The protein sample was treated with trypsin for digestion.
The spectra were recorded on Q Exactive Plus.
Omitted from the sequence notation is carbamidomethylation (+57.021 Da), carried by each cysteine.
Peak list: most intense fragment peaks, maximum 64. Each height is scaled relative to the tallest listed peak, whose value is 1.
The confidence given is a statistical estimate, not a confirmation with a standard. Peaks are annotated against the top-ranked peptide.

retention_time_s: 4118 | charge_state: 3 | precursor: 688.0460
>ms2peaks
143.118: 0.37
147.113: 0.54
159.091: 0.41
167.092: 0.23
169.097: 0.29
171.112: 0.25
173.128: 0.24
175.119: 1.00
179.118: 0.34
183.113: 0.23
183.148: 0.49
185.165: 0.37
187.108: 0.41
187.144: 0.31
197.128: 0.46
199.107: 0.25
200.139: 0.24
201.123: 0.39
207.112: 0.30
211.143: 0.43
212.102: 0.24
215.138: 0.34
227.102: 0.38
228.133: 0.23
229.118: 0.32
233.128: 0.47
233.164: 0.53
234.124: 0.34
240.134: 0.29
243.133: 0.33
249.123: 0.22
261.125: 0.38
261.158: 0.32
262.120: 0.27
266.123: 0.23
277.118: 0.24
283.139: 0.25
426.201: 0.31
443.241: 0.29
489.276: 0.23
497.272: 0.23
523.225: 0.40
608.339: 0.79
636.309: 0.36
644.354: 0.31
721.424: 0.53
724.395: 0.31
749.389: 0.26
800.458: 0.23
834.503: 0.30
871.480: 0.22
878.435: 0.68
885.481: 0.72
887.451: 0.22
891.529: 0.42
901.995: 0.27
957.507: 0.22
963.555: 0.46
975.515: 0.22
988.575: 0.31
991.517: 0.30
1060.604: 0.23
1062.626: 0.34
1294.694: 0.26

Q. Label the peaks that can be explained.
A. [(147.113, "y1"), (608.339, "y5"), (721.424, "y6"), (834.503, "y7"), (963.555, "y8"), (1062.626, "y9"), (211.143, "b2"), (497.272, "b6"), (724.395, "b8"), (871.480, "b9"), (885.481, "b17-NH3++"), (183.148, "a2"), (212.102, "int(PGG)"), (283.139, "int(PGGA)")]

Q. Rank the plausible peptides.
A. IPGGATLNFEVELLGFKEK - 0.99

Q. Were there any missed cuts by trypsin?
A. After K17; 1 in total.

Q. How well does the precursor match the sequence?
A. The error is +0.7 ppm relative to the theoretical m/z of 688.0455.

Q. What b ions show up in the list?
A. b2, b6, b8 and b9.

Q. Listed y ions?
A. y1, y5, y6, y7, y8 and y9.